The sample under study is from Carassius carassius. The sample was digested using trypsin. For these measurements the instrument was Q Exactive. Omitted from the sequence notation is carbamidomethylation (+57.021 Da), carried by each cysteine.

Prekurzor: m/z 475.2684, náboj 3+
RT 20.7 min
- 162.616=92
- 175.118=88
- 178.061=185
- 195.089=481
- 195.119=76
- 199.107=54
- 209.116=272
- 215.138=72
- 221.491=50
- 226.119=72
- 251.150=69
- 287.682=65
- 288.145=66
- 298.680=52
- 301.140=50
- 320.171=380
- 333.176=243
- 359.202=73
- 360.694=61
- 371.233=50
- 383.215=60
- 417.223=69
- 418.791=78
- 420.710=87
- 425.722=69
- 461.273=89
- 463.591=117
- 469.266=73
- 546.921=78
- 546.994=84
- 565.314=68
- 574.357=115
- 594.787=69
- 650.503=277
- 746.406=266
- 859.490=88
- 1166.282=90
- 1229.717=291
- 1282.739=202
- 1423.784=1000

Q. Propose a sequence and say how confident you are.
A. GHKLELGDLKADK
P(correct): 0.99

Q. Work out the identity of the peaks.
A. 195.089 [b2]; 287.682 [y5^2]; 333.176 [y3]; 359.202 [b7-H2O^2]; 371.233 [KLE internal]; 425.722 [b8^2]; 461.273 [y4]; 469.266 [parent-H2O^3]; 565.314 [b5]; 574.357 [y5]; 746.406 [y7]; 859.490 [y8]; 1229.717 [y11]; 1423.784 [parent]

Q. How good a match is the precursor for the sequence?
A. The error is +0.2 ppm relative to the theoretical m/z of 475.2683.

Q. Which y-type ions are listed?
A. y3, y4, y5, y7, y8 and y11.

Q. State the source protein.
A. stearoyl-CoA 9-desaturase (LOC113055811, A0A6P6L0A5, Carassius auratus), residues 162 to 174.

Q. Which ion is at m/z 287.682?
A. Ion: y5^2. m/z: 287.682. Corresponds to the last 5 residues (LKADK), charge 2+.